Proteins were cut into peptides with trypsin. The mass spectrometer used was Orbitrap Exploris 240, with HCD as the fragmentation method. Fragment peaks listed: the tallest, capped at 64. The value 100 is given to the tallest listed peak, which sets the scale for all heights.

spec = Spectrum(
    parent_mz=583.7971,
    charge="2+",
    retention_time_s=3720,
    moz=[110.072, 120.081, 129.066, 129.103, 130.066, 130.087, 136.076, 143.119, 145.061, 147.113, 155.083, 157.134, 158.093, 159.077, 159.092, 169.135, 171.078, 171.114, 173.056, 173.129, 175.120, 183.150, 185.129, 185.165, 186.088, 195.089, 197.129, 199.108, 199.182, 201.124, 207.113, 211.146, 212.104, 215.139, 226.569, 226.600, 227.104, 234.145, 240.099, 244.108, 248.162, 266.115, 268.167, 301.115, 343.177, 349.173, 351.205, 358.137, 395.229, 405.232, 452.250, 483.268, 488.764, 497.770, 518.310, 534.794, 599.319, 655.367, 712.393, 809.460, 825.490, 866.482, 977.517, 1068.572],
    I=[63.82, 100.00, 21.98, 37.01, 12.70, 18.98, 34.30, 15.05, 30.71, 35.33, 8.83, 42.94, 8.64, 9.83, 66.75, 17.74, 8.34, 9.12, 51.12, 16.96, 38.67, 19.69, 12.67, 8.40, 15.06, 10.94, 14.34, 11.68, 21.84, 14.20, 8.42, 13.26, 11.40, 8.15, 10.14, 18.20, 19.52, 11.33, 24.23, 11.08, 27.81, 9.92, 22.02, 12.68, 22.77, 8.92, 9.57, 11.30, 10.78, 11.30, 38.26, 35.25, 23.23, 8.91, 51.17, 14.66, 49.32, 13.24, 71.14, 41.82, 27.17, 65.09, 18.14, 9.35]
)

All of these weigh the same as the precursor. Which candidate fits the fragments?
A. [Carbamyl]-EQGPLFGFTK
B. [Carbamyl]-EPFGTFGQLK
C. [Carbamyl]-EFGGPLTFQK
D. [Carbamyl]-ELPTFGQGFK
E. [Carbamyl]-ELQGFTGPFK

It's A: [Carbamyl]-EQGPLFGFTK. Looking at matched b and y ions, we get 12 for A, 3 for B, 3 for C, 4 for D and 3 for E.

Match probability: 0.90
Fragment matches:
120.08	immonium F
129.10	y1-H2O
130.09	y1-NH3
145.06	a1
147.11	y1
155.08	GP internal
158.09	QG-CO internal
173.06	b1
183.15	PL-CO internal
186.09	QG internal
211.15	PL internal
248.16	y2
268.17	GPL internal
301.12	b2
358.14	b3
395.23	y3
405.23	y7++
452.25	y4
488.76	y9-H2O++
497.77	y9++
599.32	y5
809.46	y7
866.48	y8
977.52	y9-NH3